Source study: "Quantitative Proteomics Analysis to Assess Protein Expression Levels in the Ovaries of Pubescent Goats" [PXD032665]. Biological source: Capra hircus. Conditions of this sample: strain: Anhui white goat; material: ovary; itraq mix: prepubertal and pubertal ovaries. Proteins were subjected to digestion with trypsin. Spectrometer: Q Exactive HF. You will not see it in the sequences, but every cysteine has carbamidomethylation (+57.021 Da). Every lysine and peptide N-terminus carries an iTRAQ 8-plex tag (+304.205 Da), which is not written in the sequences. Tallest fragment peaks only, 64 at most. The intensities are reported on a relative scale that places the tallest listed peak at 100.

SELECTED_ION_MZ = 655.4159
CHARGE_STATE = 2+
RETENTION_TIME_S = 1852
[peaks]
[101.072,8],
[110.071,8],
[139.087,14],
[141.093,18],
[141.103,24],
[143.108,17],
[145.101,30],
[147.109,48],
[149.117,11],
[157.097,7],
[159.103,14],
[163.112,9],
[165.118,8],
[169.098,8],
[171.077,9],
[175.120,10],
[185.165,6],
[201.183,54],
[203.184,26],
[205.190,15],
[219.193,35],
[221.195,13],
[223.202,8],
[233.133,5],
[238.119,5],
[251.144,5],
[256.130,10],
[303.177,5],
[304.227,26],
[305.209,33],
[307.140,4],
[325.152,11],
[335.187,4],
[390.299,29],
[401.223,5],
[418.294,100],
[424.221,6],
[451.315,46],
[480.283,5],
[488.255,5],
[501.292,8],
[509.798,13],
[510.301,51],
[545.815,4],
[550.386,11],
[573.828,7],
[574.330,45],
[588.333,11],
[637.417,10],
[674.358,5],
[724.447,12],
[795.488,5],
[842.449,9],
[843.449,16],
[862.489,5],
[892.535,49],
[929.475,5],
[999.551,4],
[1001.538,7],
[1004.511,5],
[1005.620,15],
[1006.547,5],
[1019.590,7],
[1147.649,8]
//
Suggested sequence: LPASSVK (prob. 80%); else IPASSVK (prob. 20%)
Leucine and isoleucine cannot be told apart here.
Observed mass: 1308.817 Da
Assigned peaks under the best match: 451.315 y1+ | 550.386 y2+ | 637.417 y3+ | 724.447 y4+ | 795.488 y5+ | 892.535 y6+ | 418.294 b1+ | 390.299 a1+ | 305.209 whole tag